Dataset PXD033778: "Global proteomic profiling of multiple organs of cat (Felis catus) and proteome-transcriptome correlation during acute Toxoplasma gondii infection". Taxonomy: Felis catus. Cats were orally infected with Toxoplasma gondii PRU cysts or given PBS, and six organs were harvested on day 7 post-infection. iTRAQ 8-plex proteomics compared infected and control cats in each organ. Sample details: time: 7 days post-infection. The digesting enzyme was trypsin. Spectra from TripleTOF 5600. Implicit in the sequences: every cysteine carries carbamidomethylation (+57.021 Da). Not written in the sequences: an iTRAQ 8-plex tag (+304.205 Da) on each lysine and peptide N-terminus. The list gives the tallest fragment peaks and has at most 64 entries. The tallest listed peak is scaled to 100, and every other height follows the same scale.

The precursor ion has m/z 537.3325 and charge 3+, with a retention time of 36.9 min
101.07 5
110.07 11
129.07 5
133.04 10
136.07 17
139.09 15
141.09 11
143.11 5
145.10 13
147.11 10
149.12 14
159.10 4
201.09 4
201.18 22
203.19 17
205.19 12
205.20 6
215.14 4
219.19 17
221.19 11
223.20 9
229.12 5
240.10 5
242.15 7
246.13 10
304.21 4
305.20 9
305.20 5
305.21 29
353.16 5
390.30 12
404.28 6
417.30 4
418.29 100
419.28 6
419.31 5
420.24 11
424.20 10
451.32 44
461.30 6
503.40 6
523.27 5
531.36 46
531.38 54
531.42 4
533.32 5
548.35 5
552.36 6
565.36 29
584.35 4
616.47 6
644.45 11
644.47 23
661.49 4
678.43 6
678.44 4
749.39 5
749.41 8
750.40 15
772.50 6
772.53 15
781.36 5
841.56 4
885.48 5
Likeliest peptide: IILQCLNK
Confidence: 99%
Elemental formula: C58[13C]14H128N18[15N]2O18S
Monoisotopic mass: 1608.9847 Da
Intensity explained: 43%
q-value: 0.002
Protein: NADH dehydrogenase [ubiquinone] iron-sulfur protein 2, mitochondrial (NDUFS2, A0ABI7XYQ6)
Position in protein: 410-417
Taxon: Felis catus
Precursor neutral mass: 1608.976 Da
Marked peaks:
101.07 5 imm(Q)
110.07 11 none
129.07 5 none
133.04 10 imm(C(cam))
136.07 17 none
139.09 15 none
141.09 11 none
143.11 5 none
145.10 13 none
147.11 10 none
149.12 14 none
159.10 4 none
201.09 4 none
201.18 22 none
203.19 17 none
205.19 12 none
205.20 6 none
215.14 4 none
219.19 17 none
221.19 11 none
223.20 9 none
229.12 5 none
240.10 5 none
242.15 7 none
246.13 10 none
304.21 4 none
305.20 9 none
305.20 5 none
305.21 29 whole tag
353.16 5 none
390.30 12 a1
404.28 6 none
417.30 4 none
418.29 100 b1
419.28 6 none
419.31 5 none
420.24 11 none
424.20 10 none
451.32 44 y1
461.30 6 none
503.40 6 a2
523.27 5 none
531.36 46 none
531.38 54 b2
531.42 4 none
533.32 5 none
548.35 5 none
552.36 6 none
565.36 29 y2
584.35 4 none
616.47 6 a3
644.45 11 none
644.47 23 b3
661.49 4 none
678.43 6 none
678.44 4 y3
749.39 5 none
749.41 8 none
750.40 15 none
772.50 6 none
772.53 15 b4
781.36 5 none
841.56 4 none
885.48 5 none